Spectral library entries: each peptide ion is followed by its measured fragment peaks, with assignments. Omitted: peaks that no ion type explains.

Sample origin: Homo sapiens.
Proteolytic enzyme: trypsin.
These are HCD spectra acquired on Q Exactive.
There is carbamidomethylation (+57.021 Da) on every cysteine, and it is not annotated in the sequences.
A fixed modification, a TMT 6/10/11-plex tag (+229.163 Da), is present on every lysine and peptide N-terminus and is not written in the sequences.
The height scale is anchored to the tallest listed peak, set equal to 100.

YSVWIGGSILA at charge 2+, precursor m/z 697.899
145.061 | 1 <int. GS>
159.092 | 14 <immonium W>
171.113 | 3 <int. IG>
184.072 | 5 <int. GGS-H2O>
199.181 | 3 <int. IL-CO>
202.083 | 3 <int. GGS>
203.139 | 10 <y2>
227.176 | 2 <int. IL>
228.135 | 2 <int. IGG>
230.170 | 10 <tag ion>
315.167 | 2 <int. IGGS>
365.239 | 3 <a1>
393.234 | 11 <b1>
452.271 | 3 <a2>
462.256 | 3 <b2-H2O>
480.266 | 25 <b2>
551.340 | 13 <a3>
561.324 | 8 <b3-H2O>
579.335 | 74 <b3>
737.420 | 15 <a4>
765.414 | 100 <b4>
850.504 | 4 <a5>
878.499 | 28 <b5>
935.521 | 10 <b6>
964.545 | 1 <a7>
992.542 | 15 <b7>
1051.579 | 12 <a8>
1061.564 | 36 <b8-H2O>
1079.574 | 20 <b8>
1174.645 | 2 <b9-H2O>
Chance of being right: 0.99

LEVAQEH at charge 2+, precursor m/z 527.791
156.077 | 100 <y1>
200.103 | 4 <int. AQ>
230.170 | 81 <tag ion>
240.098 | 1 <int. QE-H2O>
258.108 | 2 <int. QE>
267.109 | 23 <y2-H2O>
285.119 | 10 <y2>
315.260 | 11 <a1>
343.255 | 23 <b1>
395.168 | 3 <y3-H2O>
396.151 | 6 <y3-NH3>
444.302 | 11 <a2>
472.297 | 83 <b2>
484.215 | 3 <y4>
543.371 | 16 <a3>
571.366 | 63 <b3>
614.408 | 7 <a4>
642.403 | 60 <b4>
742.468 | 11 <a5>
770.461 | 35 <b5>
871.510 | 6 <a6>
881.490 | 2 <b6-H2O>
882.482 | 1 <b6-NH3>
899.510 | 22 <b6>
Chance of being right: 0.98

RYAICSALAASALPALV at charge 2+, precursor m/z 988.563
136.076 | 4 <immonium Y>
141.102 | 22 <int. PA-CO>
157.133 | 6 <int. AI-CO>
169.097 | 67 <int. PA>
185.128 | 8 <int. AI>
211.144 | 5 <int. LP>
212.103 | 6 <int. AAS-H2O>
230.113 | 3 <int. AAS>
230.170 | 13 <tag ion>
231.170 | 20 <y2>
282.181 | 40 <int. ALP>
386.272 | 4 <b1>
399.260 | 23 <y4>
582.823 | 72 <b8(2+)>
603.344 | 4 <b3-NH3>
618.342 | 100 <b9(2+)>
653.860 | 70 <b10(2+)>
688.371 | 87 <b11-H2O(2+)>
697.376 | 65 <b11(2+)>
716.429 | 6 <b4-NH3>
723.890 | 41 <b12-H2O(2+)>
732.895 | 25 <b12(2+)>
733.457 | 4 <b4>
789.437 | 12 <b13(2+)>
1023.556 | 7 <a7>
1034.529 | 7 <b7-NH3>
1051.554 | 16 <b7>
1136.647 | 10 <a8>
1147.611 | 6 <b8-NH3>
1164.640 | 10 <b8>
1207.683 | 7 <a9>
1218.647 | 6 <b9-NH3>
1235.678 | 10 <b9>
1278.717 | 8 <a10>
1306.714 | 5 <b10>
1365.752 | 8 <a11>
1375.733 | 4 <b11-H2O>
1393.743 | 9 <b11>
1436.787 | 34 <a12>
1464.782 | 23 <b12>
1549.871 | 76 <a13>
1577.867 | 15 <b13>
Chance of being right: 0.99

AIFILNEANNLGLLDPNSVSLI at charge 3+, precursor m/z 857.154
120.081 | 4 <immonium F>
173.128 | 29 <int. SL-CO>
184.072 | 5 <int. NS-H2O>
184.108 | 4 <int. PN-CO>
200.140 | 2 <int. LN-CO>
201.123 | 13 <int. SL>
202.083 | 4 <int. NS>
212.103 | 24 <int. PN>
216.098 | 4 <int. NE-CO>
226.083 | 7 <int. NE-H2O>
228.134 | 14 <int. LN>
229.093 | 6 <int. NN>
230.170 | 9 <tag ion>
244.093 | 14 <int. NE>
245.186 | 7 <y2>
281.124 | 26 <int. PNS-H2O>
299.135 | 21 <int. PNS>
301.208 | 13 <b1>
315.131 | 4 <int. NEA>
327.130 | 4 <int. DPN>
342.178 | 4 <int. NNL>
357.176 | 3 <int. LNE>
386.298 | 5 <a2>
398.204 | 3 <int. PNSV>
399.225 | 4 <int. GLLD>
414.163 | 5 <int. DPNS>
414.291 | 27 <b2>
485.236 | 6 <int. PNSVS>
533.366 | 2 <a3>
561.360 | 63 <b3>
646.449 | 5 <a4>
674.443 | 100 <b4>
759.534 | 3 <a5>
787.527 | 59 <b5>
901.570 | 29 <b6>
1002.622 | 4 <a7>
1030.613 | 21 <b7>
1101.651 | 12 <b8>
1215.695 | 3 <b9>
1329.746 | 4 <b10>
1499.848 | 2 <b12>
Chance of being right: 0.99

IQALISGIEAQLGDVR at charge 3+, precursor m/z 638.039
143.118 | 8 <int. GI-CO>
158.092 | 4 <y1-NH3>
171.113 | 3 <int. GI>
175.119 | 20 <y1>
200.103 | 7 <int. QA>
215.139 | 3 <int. IE-CO>
230.170 | 9 <tag ion>
240.135 | 5 <int. ISG-H2O>
243.134 | 4 <int. IE>
257.160 | 6 <y2-NH3>
258.144 | 4 <int. ISG>
274.187 | 100 <y2>
286.140 | 3 <int. LGD>
311.135 | 5 <int. EAQ-H2O>
315.260 | 6 <a1>
329.146 | 3 <int. EAQ>
343.254 | 15 <b1>
387.187 | 3 <int. SGIE>
389.213 | 3 <y3>
429.208 | 3 <y4-NH3>
443.318 | 3 <a2>
446.236 | 15 <y4>
471.313 | 36 <b2>
514.356 | 13 <a3>
542.297 | 3 <y5-NH3>
542.350 | 84 <b3>
559.320 | 16 <y5>
627.440 | 12 <a4>
655.434 | 97 <b4>
669.368 | 3 <y6-H2O>
670.353 | 6 <y6-NH3>
687.379 | 13 <y6>
740.523 | 3 <a5>
758.415 | 29 <y7>
768.518 | 25 <b5>
837.539 | 3 <b6-H2O>
855.550 | 14 <b6>
869.446 | 5 <y8-H2O>
887.458 | 27 <y8>
894.562 | 18 <b7-H2O>
912.572 | 33 <b7>
1025.654 | 4 <b8>
1057.565 | 8 <y10>
1144.597 | 12 <y11>
Chance of being right: 0.99

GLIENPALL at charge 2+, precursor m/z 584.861
141.103 | 4 <int. PA-CO>
169.098 | 6 <int. PA>
226.083 | 5 <int. EN-H2O>
230.171 | 9 <tag ion>
244.093 | 3 <int. EN>
245.186 | 4 <y2>
282.182 | 1 <int. PAL>
287.192 | 4 <b1>
372.282 | 5 <a2>
400.277 | 19 <b2>
485.366 | 4 <a3>
513.362 | 25 <b3>
614.410 | 3 <a4>
642.404 | 38 <b4>
728.452 | 8 <a5>
738.438 | 1 <b5-H2O>
739.420 | 2 <b5-NH3>
756.447 | 100 <b5>
853.499 | 4 <b6>
896.544 | 3 <a7>
924.536 | 4 <b7>
Chance of being right: 0.99